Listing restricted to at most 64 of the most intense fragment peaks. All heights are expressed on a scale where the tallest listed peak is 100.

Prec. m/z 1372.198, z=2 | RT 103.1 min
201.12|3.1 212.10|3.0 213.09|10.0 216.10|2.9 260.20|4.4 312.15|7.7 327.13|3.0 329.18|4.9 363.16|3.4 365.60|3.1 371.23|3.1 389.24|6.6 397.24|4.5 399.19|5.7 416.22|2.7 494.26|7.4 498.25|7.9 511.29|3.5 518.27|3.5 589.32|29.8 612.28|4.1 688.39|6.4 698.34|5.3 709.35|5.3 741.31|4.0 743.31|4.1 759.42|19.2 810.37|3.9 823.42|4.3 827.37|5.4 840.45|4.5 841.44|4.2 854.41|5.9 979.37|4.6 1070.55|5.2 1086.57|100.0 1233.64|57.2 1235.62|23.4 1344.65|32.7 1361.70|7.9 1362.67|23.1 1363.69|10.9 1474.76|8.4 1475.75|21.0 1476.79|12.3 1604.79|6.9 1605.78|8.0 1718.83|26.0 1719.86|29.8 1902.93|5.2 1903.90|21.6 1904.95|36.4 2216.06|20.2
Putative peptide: LSITNPDVWNEIQFPTEAVAEELK
ID confidence: strong, 90%
Mods: none
Monoisotopic mass: 2742.3752 Da
Bonds covered: 11 of 23
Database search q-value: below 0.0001
From protein: Eukaryotic translation initiation factor 2 subunit alpha (SMACR_00938, A0A8S8ZPQ3)
Position in protein: 147-170
Marked peaks:
y2: 260.20
y3: 389.24
y5: 589.32
y6: 688.39
y7: 759.42
y10: 1086.57
y11: 1233.64
y12: 1361.70
y13: 1474.76
b2: 201.12
b8: 840.45
y3-H2O: 371.23
y12-NH3: 1344.65
b4-H2O: 397.24
b5-H2O: 511.29
b8-NH3: 823.42
prec-NH3++: 1363.69
internal NP: 212.10
internal PD: 213.09
internal TN: 216.10
internal PDV: 312.15
internal NPD: 327.13
internal PTEA: 399.19
internal SITN: 416.22
internal PDVWN: 612.28

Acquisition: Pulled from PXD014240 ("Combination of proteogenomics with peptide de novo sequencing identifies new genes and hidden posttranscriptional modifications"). Material from Sordaria macrospora was analysed. Sample details: strain: R19027 (wild type); genotype: wild type; genome: PRJNA391581; material: mycelium; time: 7 days; medium: BMM liquid medium; method: trypsin digestion, pH 8. Peptides were produced with trypsin as the protease.